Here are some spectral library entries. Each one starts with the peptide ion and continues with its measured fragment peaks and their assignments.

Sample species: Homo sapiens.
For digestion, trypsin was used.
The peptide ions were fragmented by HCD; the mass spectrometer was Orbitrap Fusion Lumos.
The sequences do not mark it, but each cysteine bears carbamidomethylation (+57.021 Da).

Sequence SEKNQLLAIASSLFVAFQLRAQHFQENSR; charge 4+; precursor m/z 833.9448
120.08  10 <imm. F>; 129.10  8; 157.13  5 <int. LA-28>; 159.09  8
175.12  4 <y1>; 185.13  8 <int. LA>; 243.11  3 <int. NQ>; 254.15  3
270.14  3; 283.14  4; 298.21  3 <int. LLA>; 336.69  4
356.19  3 <int. NQL>; 376.19  4 <y3>; 386.20  4; 407.23  4 <b7(2+)>
420.23  4; 442.74  15 <b8(2+)>; 459.22  4 <b4>; 478.26  4
485.29  5; 499.29  8 <b9(2+)>; 534.81  5 <b10(2+)>; 587.28  4 <b5>
603.83  6; 613.33  3; 633.29  3 <y5>; 637.31  3
660.00  3 <y16(3+)>; 668.41  5; 683.34  3 <b6-17>; 693.35  6 <y11(2+)>
700.36  13 <b6>; 757.38  6 <y12(2+)>; 757.88  7 <y12(2+) 13C>; 771.40  7
779.95  8; 780.36  5 <y6>; 830.92  23 <y13(2+)>; 831.42  32 <y13(2+) 13C>
866.43  46 <y14(2+)>; 866.94  67 <y14(2+) 13C>; 884.48  32 <b8>; 915.97  41 <y15(2+)>
916.47  55 <y15(2+) 13C>; 989.50  58 <y16(2+)>; 990.01  100 <y16(2+) 13C>; 997.57  7 <b9>
1008.55  8; 1046.05  17 <y17(2+)>; 1046.55  36 <y17(2+) 13C>; 1089.56  13 <y18(2+)>
1090.06  35; 1133.08  27 <y19(2+)>; 1133.58  58 <y19(2+) 13C>; 1160.09  6 <y20-17(2+)>
1168.59  25 <y20(2+)>; 1169.10  59 <y20(2+) 13C>; 1224.66  3 <b12-18>; 1225.14  4 <y21(2+)>
1225.64  16 <b12-17>; 1260.65  4 <y22(2+)>; 1261.16  14; 1317.71  3
Match probability: 0.99

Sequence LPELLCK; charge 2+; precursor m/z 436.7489
110.07  3; 129.10  10 <y1-18>; 130.09  4 <y1-17>; 133.04  5 <imm. C(cam)>
136.08  3; 147.11  8 <y1>; 173.05  4; 175.12  3
183.15  13 <a2>; 199.11  20 <int. PE-28>; 201.12  3; 211.14  5 <b2>
226.50  4; 227.10  28 <int. PE>; 243.13  4 <int. EL>; 245.96  2
274.12  4 <int. LC>; 289.13  4 <y2-18>; 307.14  42 <y2>; 332.02  4
340.19  18 <b3>; 371.20  4 <y6-18(2+)>; 380.21  100 <y6(2+)>; 387.21  4 <int. LLC>
420.23  23 <y3>; 425.28  5 <a4>; 453.27  8 <b4>; 470.30  4
489.28  5; 490.21  2; 500.22  2; 533.31  39 <y4>
535.31  3; 585.31  3; 602.36  4; 613.30  4 <int. PELLC>
644.34  10 <y5-18>; 662.35  44 <y5>; 672.14  2; 701.43  2
744.44  7; 745.44  10; 759.41  44 <y6>; 773.46  2
790.49  2; 831.42  2
Match probability: 0.99

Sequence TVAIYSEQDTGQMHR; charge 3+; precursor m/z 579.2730
128.11  4; 129.10  3; 136.08  18 <imm. Y>; 148.60  2
157.13  18 <int. AI-28>; 173.13  100 <a2>; 175.09  3; 175.12  9 <y1>
185.13  8 <int. AI>; 201.12  32 <b2>; 217.08  2 <int. SE>; 223.11  3 <int. YS-28>
233.09  2 <int. YS-18>; 249.16  4 <int. IY-28>; 251.10  4 <int. YS>; 272.16  18 <b3>
277.15  2 <int. IY>; 312.18  8 <y2>; 345.14  2 <int. SEQ>; 346.17  1
348.19  4 <int. AIY>; 357.07  1; 357.25  2 <a4>; 362.13  4 <int. YSE-18>
365.18  2 <y6(2+)>; 380.14  2 <int. YSE>; 385.24  1 <b4>; 417.21  2
433.21  2; 435.22  2 <int. AIYS>; 443.22  7 <y3>; 460.17  2 <int. SEQD>
477.71  2 <y8-18(2+)>; 478.21  4 <y8-17(2+)>; 486.72  3 <y8(2+)>; 542.23  4 <y9-18(2+)>
551.24  5 <y9(2+)>; 560.27  3; 571.28  3 <y4>; 586.24  3 <y10-17(2+)>
594.76  13 <y10(2+)>; 623.23  2; 628.30  11 <y5>; 667.28  5 <y11-18(2+)>
667.78  6 <y11-17(2+)>; 676.29  25 <y11(2+)>; 727.37  4; 729.34  19 <y6>
732.83  5 <y12(2+)>; 759.34  2 <y13-18(2+)>; 768.35  15 <y13(2+)>; 826.36  1 <y7-18>
844.37  17 <y7>; 954.41  2 <y8-18>; 955.40  3 <y8-17>; 972.43  16 <y8>
1083.47  1 <y9-18>; 1084.46  2; 1101.47  9 <y9>; 1170.50  2 <y10-18>
1171.49  3 <y10-17>; 1188.50  18 <y10>; 1334.55  1; 1351.57  11 <y11>
Match probability: 0.99